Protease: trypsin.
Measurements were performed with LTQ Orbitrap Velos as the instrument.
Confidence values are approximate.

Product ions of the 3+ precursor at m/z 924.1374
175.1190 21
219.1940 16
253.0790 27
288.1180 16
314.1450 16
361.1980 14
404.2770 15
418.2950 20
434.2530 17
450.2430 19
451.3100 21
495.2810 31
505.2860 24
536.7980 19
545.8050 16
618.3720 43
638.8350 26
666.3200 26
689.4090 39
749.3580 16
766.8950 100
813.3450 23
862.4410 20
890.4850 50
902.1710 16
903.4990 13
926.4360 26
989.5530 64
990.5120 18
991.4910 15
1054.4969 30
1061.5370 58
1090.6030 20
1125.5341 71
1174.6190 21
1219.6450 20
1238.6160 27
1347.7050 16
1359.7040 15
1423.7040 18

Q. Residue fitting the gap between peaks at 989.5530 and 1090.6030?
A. The difference is 101.0500, which corresponds to threonine (T), residue mass 101.0477.

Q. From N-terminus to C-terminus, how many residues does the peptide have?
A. 24 residues in total.

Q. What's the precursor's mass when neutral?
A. Subtract 1.00728 from the m/z and multiply the result by 3: 2769.390 Da.

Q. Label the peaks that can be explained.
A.
175.1190 y1
288.1180 internal-TEG
314.1450 internal-GANA
434.2530 b1
450.2430 y4
505.2860 b2
618.3720 b3
666.3200 y6
689.4090 b4
749.3580 y7-CH4SO
813.3450 y7
862.4410 y8-CH4SO
890.4850 b6
926.4360 y8
989.5530 b7
1054.4969 y9
1061.5370 y10-CH4SO
1090.6030 b8
1125.5341 y10
1174.6190 y11-CH4SO
1219.6450 b9
1238.6160 y11
1347.7050 b11
1359.7040 y13-CH4SO
1423.7040 y13

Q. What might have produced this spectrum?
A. [iTRAQ8plex]-EAIASNVTEGANAIAQLM[Oxidation]SEGFAR
Conf.: very strong, 99%
Other contenders: none in contention